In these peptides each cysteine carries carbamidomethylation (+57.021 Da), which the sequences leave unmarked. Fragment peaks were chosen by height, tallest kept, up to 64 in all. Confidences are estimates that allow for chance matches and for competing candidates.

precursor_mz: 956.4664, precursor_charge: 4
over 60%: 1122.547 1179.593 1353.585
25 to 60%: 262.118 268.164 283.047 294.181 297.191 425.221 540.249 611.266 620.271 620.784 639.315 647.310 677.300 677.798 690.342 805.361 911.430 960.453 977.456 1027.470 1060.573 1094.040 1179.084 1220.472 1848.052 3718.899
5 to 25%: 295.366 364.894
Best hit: DPNPMHIDATFNIIGPGLVLSNPDRPCNQVDMFK [probable, 90%]
Modifications: only the fixed ones
Elemental formula: C167H260N46O51S3
Precursor error: +1.0 ppm
Bonds covered: 11 of 33
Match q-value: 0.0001
Protein match: Glycine amidinotransferase (GATM, A0A671XX23)
Location: 298-331
Species: Sparus aurata
Precursor neutral mass: 3821.836 Da
Order taken from the database: D1-I7, D8-F11, P16-L18, V19-Q29, F33-K34
Annotated peaks: 262.118 [y4-NH3++], 268.164 [internal IGP], 294.181 [y2+], 425.221 [y3+], 540.249 [y4+], 611.266 [b11-H2O++], 620.271 [b11++], 639.315 [y5+], 677.300 [b12++], 677.798 [b12++ isotope], 690.342 [internal PNPMHI], 805.361 [b7+], 960.453 [y16++], 1094.040 [y19++], 1122.547 [y20++], 1179.084 [y21++], 1179.593 [y21++ isotope], 1353.585 [b12+]

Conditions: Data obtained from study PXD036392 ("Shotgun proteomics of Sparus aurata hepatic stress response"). Derived from Sparus aurata. Sample details: material: liver; trial: net handling; time: 45 days. The digest was prepared with trypsin. Acquisition instrument: Q Exactive.